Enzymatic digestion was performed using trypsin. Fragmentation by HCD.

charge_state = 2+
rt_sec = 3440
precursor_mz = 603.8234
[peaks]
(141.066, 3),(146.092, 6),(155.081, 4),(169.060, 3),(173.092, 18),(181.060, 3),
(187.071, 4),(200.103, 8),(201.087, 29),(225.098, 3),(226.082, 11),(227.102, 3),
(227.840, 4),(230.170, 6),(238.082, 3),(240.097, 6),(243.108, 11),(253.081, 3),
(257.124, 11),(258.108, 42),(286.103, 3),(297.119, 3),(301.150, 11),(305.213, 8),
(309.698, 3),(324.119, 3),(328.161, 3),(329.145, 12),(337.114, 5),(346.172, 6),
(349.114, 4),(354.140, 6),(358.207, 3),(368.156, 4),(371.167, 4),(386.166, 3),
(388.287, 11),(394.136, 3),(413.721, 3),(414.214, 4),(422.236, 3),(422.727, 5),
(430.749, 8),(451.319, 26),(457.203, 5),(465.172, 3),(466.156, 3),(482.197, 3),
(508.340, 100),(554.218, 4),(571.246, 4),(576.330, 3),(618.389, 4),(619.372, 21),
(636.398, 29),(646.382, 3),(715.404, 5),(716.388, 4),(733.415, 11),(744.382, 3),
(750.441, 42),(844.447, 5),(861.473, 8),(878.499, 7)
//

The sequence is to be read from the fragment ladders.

Given a precursor m/z of 603.8234 and a charge of 2+, the neutral mass equals 1205.632 Da.

Here is the y series, read from the C-terminus and starting from water plus a proton (19.018):
y1 451.319: +432.301 = K(+304.21)
y2 508.340: +57.021 = G
y3 636.398: +128.058 = Q
y4 750.441: +114.043 = N
y5 878.499: +128.058 = Q
Gap from the last y ion to MH+: 328.14 = an unresolved gap

b ladder as read from the N-terminus, with a proton (1.007) as the base:
b2 201.087: +200.080 = possibly A + E (order not shown)
b3 258.108: +57.021 = G
b4 329.145: +71.037 = A
b5 457.203: +128.058 = Q
b6 571.246: +114.043 = N
From the last b ion up to MH+ less water: 617.38 = an unresolved gap

From these steps alone: [200.080]GAQNQGK(tmtpro).

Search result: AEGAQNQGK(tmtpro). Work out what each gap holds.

AE accounts for the 200.080 gap (calc. 200.080).
Its calculated mass is 1205.633 Da, and the precursor gives 1205.632.

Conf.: very high, 99%
Labelled peaks: 169.060 = internal EG-H2O | 173.092 = a2 | 187.071 = internal EG | 200.103 = internal AQ | 201.087 = b2 | 240.097 = b3-H2O | 243.108 = internal QN | 257.124 = internal GAQ | 258.108 = b3 | 301.150 = a4 | 305.213 = cleaved tag | 329.145 = b4 | 371.167 = internal QNQ | 386.166 = internal EGAQ | 451.319 = y1 | 457.203 = b5 | 508.340 = y2 | 554.218 = b6-NH3 | 571.246 = b6 | 618.389 = y3-H2O | 619.372 = y3-NH3 | 636.398 = y3 | 733.415 = y4-NH3 | 750.441 = y4 | 861.473 = y5-NH3 | 878.499 = y5